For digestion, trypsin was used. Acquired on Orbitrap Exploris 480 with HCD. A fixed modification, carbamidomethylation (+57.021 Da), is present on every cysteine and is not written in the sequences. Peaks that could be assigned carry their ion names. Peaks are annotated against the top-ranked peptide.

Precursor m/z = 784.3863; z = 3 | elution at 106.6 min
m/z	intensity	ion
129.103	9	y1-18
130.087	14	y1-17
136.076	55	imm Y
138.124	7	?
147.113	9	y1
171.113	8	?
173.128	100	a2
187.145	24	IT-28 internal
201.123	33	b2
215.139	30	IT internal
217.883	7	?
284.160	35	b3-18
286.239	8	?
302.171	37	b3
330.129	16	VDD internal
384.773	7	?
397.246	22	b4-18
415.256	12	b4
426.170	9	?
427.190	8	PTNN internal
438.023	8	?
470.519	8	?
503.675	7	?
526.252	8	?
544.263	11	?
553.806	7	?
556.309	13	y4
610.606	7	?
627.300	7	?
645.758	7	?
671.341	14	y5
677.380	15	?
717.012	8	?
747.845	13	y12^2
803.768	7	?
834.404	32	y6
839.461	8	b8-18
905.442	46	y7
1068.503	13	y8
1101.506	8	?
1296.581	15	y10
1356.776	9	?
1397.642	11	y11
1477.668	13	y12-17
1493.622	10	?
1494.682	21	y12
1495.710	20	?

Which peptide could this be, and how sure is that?
SITLVDDLPTNNYAYDFYVK
Probability correct: 99%
Next best: none

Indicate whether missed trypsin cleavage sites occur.
None were missed.

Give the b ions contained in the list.
b2, b3 and b4.